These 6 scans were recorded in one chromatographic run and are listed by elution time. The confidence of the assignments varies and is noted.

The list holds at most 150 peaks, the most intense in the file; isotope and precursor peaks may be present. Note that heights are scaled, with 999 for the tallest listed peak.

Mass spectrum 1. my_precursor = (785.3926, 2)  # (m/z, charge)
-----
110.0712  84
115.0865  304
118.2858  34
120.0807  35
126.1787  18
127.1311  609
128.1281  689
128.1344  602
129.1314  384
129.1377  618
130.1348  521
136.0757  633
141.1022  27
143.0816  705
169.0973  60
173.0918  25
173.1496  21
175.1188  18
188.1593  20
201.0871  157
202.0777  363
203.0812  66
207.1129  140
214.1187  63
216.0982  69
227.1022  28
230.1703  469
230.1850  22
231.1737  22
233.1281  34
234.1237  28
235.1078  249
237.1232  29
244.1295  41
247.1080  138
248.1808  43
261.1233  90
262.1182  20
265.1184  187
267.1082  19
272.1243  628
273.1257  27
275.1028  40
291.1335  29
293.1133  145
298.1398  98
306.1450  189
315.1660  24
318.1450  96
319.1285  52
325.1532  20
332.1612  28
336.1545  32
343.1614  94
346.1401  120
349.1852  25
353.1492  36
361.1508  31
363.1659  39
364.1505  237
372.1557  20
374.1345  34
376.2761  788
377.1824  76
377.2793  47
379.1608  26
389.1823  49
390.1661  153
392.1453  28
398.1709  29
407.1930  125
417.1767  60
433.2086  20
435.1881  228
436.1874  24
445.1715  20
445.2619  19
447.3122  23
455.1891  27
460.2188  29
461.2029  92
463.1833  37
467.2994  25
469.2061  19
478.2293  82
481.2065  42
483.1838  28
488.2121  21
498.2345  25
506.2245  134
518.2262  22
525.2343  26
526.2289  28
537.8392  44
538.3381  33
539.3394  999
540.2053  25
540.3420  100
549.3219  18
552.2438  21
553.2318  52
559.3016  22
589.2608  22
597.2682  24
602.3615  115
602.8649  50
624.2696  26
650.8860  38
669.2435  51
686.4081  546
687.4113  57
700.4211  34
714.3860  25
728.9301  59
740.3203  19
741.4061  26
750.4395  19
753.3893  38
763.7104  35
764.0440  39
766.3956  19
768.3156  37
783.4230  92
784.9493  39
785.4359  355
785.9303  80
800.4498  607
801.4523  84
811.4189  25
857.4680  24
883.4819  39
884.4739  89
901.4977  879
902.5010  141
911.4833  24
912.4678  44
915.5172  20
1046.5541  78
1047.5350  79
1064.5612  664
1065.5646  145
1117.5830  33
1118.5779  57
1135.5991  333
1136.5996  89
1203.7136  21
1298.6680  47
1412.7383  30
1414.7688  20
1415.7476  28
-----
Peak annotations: y2 (539.3394), y5 (901.4977), y1 (376.2761), b2 (143.0816), reporter ion (128.1281), y6 (1064.5612), immonium Y (136.0757), b3 (272.1243), reporter ion (129.1377), reporter ion (127.1311), y4 (800.4498), reporter ion (128.1344), y3 (686.4081), reporter ion (130.1348), tag ion (230.1703), reporter ion (129.1314), y7 (1135.5991), a2 (115.0865), int YA (235.1078), int AEY (364.1505), b4 (435.1881), int YT (265.1184), int AE (201.0871), int EY (293.1133), y6 iso1 (1065.5646), y5 iso1 (902.5010), int YA-CO (207.1129), int YT-H2O (247.1080), b5 (506.2245), a4 (407.1930), int AEY-H2O (346.1401), y2 iso1 (540.3420), int AYT-H2O (318.1450), y4-NH3 (783.4230), y5-NH3 (884.4739), y7 iso1 (1136.5996), y4 iso1 (801.4523), a5 (478.2293), y6-NH3 (1047.5350), y6-H2O (1046.5541), int TN (216.0982), b4-H2O (417.1767), y7-NH3 (1118.5779), y3 iso1 (687.4113), y8 (1298.6680), y1 iso1 (377.2793), a3 (244.1295), int EY-H2O (275.1028), y5-H2O (883.4819), int TNF (363.1659), immonium F (120.0807), y7-H2O (1117.5830), int AYT (336.1545), int YTN-H2O (361.1508), int YAY (398.1709), int YT-CO (237.1232), int NF-CO (234.1237), int YTNF (526.2289), b3 iso1 (273.1257), int YTN (379.1608), int AE-CO (173.0918), b4 iso1 (436.1874), tag ion iso1 (231.1737), y7-H2O++ (559.3016), b5-H2O (488.2121), int NF (262.1182)
Hits:
1) AAEYAYTNFYK[TMT6plex], 0.99
Modifications: a TMT 6/10/11-plex tag on K11

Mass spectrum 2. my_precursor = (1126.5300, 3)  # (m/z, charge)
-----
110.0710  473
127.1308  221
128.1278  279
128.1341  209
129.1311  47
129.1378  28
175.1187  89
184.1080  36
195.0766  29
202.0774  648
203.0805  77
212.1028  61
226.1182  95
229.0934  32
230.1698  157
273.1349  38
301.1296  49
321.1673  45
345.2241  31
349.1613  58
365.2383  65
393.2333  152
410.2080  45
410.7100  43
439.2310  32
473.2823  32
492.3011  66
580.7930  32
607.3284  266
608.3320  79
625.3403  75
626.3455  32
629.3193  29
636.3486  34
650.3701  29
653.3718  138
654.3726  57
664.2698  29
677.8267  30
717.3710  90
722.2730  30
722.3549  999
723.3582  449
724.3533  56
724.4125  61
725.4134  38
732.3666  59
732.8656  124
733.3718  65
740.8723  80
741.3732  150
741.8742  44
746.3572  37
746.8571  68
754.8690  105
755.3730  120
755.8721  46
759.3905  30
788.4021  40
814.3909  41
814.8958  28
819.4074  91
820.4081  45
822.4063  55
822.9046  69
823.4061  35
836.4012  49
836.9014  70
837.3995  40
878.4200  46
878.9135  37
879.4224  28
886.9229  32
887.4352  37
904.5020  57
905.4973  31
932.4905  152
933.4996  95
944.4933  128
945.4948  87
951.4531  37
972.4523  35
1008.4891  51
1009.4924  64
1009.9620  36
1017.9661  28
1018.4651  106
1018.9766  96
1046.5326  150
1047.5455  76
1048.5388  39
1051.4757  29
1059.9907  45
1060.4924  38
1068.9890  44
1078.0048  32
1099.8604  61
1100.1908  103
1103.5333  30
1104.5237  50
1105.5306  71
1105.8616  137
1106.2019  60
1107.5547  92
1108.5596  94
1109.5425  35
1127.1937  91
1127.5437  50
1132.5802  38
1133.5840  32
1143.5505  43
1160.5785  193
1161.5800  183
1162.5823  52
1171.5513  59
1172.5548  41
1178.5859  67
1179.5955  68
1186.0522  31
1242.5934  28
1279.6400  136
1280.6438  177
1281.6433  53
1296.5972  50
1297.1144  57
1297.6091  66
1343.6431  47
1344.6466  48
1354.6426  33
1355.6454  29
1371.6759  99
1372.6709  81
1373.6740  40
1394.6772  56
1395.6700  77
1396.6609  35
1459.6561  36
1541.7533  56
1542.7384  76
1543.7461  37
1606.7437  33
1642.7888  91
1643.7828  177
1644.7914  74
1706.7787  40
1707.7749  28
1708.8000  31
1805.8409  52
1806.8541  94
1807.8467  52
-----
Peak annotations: nothing assigned
Hits: unassigned

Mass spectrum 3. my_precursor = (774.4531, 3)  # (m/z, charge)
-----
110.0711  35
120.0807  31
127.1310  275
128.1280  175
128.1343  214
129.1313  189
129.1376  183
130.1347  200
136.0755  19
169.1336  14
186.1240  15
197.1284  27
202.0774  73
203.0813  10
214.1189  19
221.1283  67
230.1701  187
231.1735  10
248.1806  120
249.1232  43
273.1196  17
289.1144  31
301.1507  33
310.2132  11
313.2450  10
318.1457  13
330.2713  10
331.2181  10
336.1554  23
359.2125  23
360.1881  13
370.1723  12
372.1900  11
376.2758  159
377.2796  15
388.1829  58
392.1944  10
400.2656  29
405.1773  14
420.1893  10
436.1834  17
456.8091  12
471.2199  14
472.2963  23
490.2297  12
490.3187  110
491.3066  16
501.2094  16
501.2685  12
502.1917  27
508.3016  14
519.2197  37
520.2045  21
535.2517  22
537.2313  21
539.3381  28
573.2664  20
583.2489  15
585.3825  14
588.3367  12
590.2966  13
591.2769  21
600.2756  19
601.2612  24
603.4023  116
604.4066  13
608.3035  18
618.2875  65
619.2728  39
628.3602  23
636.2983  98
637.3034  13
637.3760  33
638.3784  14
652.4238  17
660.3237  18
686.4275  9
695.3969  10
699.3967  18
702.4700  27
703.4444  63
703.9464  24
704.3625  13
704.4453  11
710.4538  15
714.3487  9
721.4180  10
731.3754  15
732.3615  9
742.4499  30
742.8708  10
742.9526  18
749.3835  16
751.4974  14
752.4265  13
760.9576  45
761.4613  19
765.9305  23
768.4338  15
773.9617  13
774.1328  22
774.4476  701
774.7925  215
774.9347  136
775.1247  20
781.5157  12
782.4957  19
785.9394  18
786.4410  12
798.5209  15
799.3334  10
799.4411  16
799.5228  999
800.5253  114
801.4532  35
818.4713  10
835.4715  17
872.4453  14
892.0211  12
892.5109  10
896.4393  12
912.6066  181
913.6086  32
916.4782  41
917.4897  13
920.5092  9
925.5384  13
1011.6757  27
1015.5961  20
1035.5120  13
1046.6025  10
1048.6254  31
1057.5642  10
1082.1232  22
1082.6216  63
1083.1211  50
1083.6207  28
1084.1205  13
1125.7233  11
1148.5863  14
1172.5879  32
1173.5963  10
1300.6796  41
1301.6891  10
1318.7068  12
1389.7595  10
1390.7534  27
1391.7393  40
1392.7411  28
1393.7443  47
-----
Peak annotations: reporter ion (127.1310), reporter ion (128.1343), reporter ion (130.1347), reporter ion (129.1313), tag ion (230.1701), reporter ion (129.1376), reporter ion (128.1280), y1 (376.2758), y8++ (703.4444), y9++ (760.9576), b6 (916.4782), b5 (801.4532), b7++ (637.3760), y7 (1048.6254), y2 (539.3381), y8++ iso1 (703.9464), b1 (359.2125), b2 (472.2963), immonium Y (136.0755), y9++ iso1 (761.4613), b10++ (785.9394), y3 (652.4238), b11++ (835.4715), y1 iso1 (377.2796), b3 (585.3825), y4 (751.4974), y12++ (925.5384), b6 iso1 (917.4897), b10++ iso1 (786.4410), b12++ (892.0211), y8++ iso2 (704.4453), tag ion iso1 (231.1735), b9++ (721.4180), a1 (331.2181), y10++ (818.4713), b4 (686.4275)
Hits:
1) [TMT6plex]-EILTN[Deamidated]DK[TMT6plex]PAEVIYK[TMT6plex], 0.90
Modifications: a TMT 6/10/11-plex tag on the N-terminus, deamidation on N5, a TMT 6/10/11-plex tag on K7 and a TMT 6/10/11-plex tag on K14

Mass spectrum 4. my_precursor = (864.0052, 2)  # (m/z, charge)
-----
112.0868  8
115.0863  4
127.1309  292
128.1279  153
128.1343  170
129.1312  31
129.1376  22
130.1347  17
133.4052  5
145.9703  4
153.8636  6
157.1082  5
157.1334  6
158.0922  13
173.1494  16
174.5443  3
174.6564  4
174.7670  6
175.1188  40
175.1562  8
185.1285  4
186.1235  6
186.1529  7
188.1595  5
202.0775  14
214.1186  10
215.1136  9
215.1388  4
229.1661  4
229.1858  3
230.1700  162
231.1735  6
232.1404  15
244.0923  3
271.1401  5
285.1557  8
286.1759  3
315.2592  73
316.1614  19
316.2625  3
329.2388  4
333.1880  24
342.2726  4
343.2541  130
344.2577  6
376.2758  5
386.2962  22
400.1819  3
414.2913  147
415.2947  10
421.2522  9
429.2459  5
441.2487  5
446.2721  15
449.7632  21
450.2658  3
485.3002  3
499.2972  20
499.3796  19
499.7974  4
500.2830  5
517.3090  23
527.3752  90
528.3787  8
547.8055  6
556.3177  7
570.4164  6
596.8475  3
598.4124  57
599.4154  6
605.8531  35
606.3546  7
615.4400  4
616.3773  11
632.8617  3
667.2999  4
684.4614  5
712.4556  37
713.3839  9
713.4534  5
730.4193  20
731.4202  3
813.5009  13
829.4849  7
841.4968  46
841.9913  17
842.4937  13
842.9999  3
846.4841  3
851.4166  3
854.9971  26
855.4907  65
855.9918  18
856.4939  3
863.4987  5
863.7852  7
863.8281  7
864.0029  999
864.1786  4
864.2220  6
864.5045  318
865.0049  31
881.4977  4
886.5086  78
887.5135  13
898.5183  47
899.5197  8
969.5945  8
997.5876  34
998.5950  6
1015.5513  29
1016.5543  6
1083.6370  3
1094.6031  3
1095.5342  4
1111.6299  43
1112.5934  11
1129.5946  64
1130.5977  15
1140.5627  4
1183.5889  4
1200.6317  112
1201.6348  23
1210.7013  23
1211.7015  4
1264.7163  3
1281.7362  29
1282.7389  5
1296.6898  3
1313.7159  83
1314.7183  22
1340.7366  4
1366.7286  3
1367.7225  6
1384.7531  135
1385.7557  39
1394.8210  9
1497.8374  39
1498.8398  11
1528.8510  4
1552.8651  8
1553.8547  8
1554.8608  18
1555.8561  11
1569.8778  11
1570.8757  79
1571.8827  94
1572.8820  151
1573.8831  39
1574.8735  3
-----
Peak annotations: prec++ (864.0029), prec++ iso1 (864.5045), reporter ion (127.1309), reporter ion (128.1343), tag ion (230.1700), reporter ion (128.1279), b2 (414.2913), y14 (1384.7531), b1 (343.2541), y12 (1200.6317), b3 (527.3752), y13 (1313.7159), y9 (886.5086), a1 (315.2592), prec-NH3++ (855.4907), y11 (1129.5946), b4 (598.4124), b7 (898.5183), b6 (841.4968), b9 (1111.6299), y1 (175.1188), y14 iso1 (1385.7557), b5 (712.4556), b8 (997.5876), prec++ iso2 (865.0049), reporter ion (129.1312), b11 (1281.7362), y10 (1015.5513), prec-H2O++ (854.9971), y3 (333.1880), y12 iso1 (1201.6348), y5 (517.3090), b10 (1210.7013), y13 iso1 (1314.7183), a2 (386.2962), reporter ion (129.1376), y7 (730.4193), y5-H2O (499.2972), a3 (499.3796), y3-NH3 (316.1614), prec-NH3++ iso1 (855.9918), reporter ion (130.1347), y11 iso1 (1130.5977), y2 (232.1404), y4 (446.2721), a6 (813.5009), b6 iso1 (842.4937), y9 iso1 (887.5135), y1-NH3 (158.0922), y6 (616.3773), b2 iso1 (415.2947), int VN (214.1186), b12 (1394.8210), y2-NH3 (215.1136), b3 iso1 (528.3787), a8 (969.5945), int NVA (285.1557), immonium R-NH3 (112.0868), b7 iso1 (899.5197), y8 (829.4849), b8 iso1 (998.5950), b1 iso1 (344.2577), int AL-CO (157.1334), tag ion iso1 (231.1735), b4 iso1 (599.4154), a4 (570.4164), y14-NH3 (1367.7225), y10 iso1 (1016.5543), int VN-CO (186.1235), b11 iso1 (1282.7389), y4-NH3 (429.2459), a5 (684.4614), int GVN (271.1401), y1-H2O (157.1082), y5-NH3 (500.2830), b5 iso1 (713.4534), b10 iso1 (1211.7015), int AL (185.1285), b7-NH3 (881.4977), int IT (215.1388), b11-NH3 (1264.7163), b9-NH3 (1094.6031), prec-NH3++ iso2 (856.4939), y13-NH3 (1296.6898), a9 (1083.6370), int NEGV (400.1819), int AIT (286.1759), a1 iso1 (316.2625), int NE (244.0923), y7 iso1 (731.4202)
Hits:
1) [TMT6plex]-LALANEGVNVAITGR, 0.99
Modifications: a TMT 6/10/11-plex tag on the N-terminus | Termini: one end was not made by the enzyme

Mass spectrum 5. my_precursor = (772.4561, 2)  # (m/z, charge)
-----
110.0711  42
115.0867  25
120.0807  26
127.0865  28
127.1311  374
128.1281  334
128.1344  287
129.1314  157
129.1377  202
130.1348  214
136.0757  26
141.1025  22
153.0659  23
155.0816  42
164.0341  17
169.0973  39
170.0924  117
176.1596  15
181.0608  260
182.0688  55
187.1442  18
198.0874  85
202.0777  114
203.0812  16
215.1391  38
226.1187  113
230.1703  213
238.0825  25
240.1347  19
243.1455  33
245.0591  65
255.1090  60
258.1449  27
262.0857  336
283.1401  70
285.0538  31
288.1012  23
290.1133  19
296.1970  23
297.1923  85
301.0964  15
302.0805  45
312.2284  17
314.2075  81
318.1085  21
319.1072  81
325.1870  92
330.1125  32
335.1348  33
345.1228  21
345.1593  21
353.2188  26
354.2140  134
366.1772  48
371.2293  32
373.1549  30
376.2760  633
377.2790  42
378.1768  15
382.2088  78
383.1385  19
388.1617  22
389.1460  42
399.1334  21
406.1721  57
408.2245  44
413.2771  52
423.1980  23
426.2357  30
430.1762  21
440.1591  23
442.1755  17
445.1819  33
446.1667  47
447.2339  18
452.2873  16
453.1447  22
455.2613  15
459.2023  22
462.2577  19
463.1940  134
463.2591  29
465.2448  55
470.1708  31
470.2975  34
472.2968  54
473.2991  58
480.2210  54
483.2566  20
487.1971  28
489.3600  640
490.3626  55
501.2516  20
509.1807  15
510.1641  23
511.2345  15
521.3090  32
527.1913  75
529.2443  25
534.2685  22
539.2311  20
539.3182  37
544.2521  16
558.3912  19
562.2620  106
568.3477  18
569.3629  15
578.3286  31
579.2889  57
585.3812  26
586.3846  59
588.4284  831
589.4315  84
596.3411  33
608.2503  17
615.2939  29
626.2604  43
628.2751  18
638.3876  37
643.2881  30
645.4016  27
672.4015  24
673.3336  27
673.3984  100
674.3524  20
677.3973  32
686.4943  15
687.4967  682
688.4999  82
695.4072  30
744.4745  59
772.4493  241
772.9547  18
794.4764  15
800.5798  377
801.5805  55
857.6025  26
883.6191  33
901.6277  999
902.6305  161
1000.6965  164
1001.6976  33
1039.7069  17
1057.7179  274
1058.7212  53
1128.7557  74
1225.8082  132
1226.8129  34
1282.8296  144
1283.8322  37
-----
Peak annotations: y6 (901.6277), y3 (588.4284), y4 (687.4967), y2 (489.3600), y1 (376.2760), y5 (800.5798), reporter ion (127.1311), b2 (262.0857), reporter ion (128.1281), reporter ion (128.1344), y8 (1057.7179), reporter ion (130.1348), tag ion (230.1703), reporter ion (129.1377), y7 (1000.6965), y6 iso1 (902.6305), reporter ion (129.1314), y11 (1282.8296), y10 (1225.8082), int GPA (226.1187), int PAGV (325.1870), b2-CH4SO (198.0874), y3 iso1 (589.4315), y4 iso1 (688.4999), b3 (319.1072), int VTL (314.2075), b6-NH3 (527.1913), y9 (1128.7557), int GPAG (283.1401), b2-NH3 (245.0591), b3-CH4SO (255.1090), b7-CH4SO (579.2889), y5 iso1 (801.5805), y2 iso1 (490.3626), b6-CH4SO (480.2210), y8 iso1 (1058.7212), int VTLV (413.2771), b3-NH3 (302.0805), b7-NH3 (626.2604), int GP (155.0816), y1 iso1 (377.2790), int PA (169.0973), int TL (215.1391), y11 iso1 (1283.8322), int PAGVTL (539.3182), y10 iso1 (1226.8129), y7 iso1 (1001.6976), y6-H2O (883.6191), int GVTL (371.2293), b5-NH3 (470.1708), b7 (643.2881), int PAGVT (426.2357), int M[Oxidation]GPA (373.1549), a7 (615.2939), b5 (487.1971), int GP-CO (127.0865), int GVT (258.1449), b5-CH4SO (423.1980), int VTL-H2O (296.1970), int PA-CO (141.1025), a5 (459.2023), b4-NH3 (399.1334), int GVT-H2O (240.1347), int TL-CO (187.1442), int LVV (312.2284), y8-H2O (1039.7069), b3-H2O (301.0964)
Hits:
1) NM[Oxidation]GPAGVTLVVIK[TMT6plex], 0.99
Modifications: oxidation on M2 and a TMT 6/10/11-plex tag on K13

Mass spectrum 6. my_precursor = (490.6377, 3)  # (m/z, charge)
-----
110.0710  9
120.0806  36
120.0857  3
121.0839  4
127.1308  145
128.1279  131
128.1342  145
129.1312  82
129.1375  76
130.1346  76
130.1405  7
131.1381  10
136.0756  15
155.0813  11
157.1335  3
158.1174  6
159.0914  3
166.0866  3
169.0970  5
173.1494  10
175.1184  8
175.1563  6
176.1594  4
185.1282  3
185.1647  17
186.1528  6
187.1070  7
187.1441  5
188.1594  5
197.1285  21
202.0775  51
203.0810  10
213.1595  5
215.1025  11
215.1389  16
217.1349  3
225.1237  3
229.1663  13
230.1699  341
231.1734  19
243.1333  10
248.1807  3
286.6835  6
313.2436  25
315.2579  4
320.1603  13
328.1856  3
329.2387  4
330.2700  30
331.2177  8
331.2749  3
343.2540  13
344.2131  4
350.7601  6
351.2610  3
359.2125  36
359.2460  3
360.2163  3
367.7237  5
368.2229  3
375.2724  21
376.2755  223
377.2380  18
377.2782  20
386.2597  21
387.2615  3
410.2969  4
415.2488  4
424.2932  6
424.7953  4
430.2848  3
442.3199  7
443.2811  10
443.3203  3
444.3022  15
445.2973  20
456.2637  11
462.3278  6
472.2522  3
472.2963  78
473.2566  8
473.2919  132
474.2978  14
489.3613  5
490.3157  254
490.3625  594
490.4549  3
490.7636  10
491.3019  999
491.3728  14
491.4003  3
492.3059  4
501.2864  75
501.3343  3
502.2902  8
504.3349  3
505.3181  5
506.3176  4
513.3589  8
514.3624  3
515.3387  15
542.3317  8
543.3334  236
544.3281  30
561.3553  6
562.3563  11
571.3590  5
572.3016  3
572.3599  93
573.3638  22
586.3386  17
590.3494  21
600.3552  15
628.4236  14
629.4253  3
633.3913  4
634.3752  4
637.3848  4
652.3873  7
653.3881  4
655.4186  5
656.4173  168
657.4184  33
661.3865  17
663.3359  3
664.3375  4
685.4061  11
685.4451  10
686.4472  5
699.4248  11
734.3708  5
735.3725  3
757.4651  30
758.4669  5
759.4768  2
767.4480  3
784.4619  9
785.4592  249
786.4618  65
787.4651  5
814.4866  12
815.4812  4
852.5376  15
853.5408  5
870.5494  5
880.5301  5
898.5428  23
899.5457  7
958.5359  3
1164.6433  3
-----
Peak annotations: tag ion (230.1699), b5 (785.4592), b3 (543.3334), y1 (376.2755), b4 (656.4173), reporter ion (128.1342), reporter ion (127.1308), y2 (473.2919), reporter ion (128.1279), y3 (572.3599), reporter ion (129.1312), b2 (472.2963), reporter ion (129.1375), reporter ion (130.1346), b5 iso1 (786.4618), b1 (359.2125), b4 iso1 (657.4184), a5 (757.4651), b6 (898.5428), y3 iso1 (573.3638), y1 iso1 (377.2782), tag ion iso1 (231.1734), int IV-CO (185.1647), int IE-CO (215.1389), a3 (515.3387), a2 (444.3022), a4 (628.4236), y2 iso1 (474.2978), y5 (814.4866), y2-NH3 (456.2637), int IE (243.1333), y4 (685.4451), reporter ion (131.1381), a1 (331.2177), b6 iso1 (899.5457), reporter ion (130.1405), y3++ (286.6835), int IV (213.1595), a5 iso1 (758.4669), b5 iso2 (787.4651), b6-H2O (880.5301), y4 iso1 (686.4472), a6 (870.5494), y1-NH3 (359.2460), int LA-CO (157.1335), int LA (185.1282), b5-H2O (767.4480), b1 iso1 (360.2163), a4 iso1 (629.4253), int IE-H2O (225.1237), a5 iso2 (759.4768)
Hits:
1) [TMT6plex]-ELAIEIVD[Dehydrated]K[TMT6plex], 0.90
Modifications: a TMT 6/10/11-plex tag on the N-terminus, dehydration on D8 and a TMT 6/10/11-plex tag on K9

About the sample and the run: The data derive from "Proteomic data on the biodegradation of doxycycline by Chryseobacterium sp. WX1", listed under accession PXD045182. In terms of species, the sample is from Chryseobacterium sp. P567. The sample: strain: WX1; material: cells; time: 24 h; medium: doxycycline degradation medium. The protein sample was treated with trypsin for digestion. Instrument: Orbitrap Exploris 480 (fragmentation by HCD).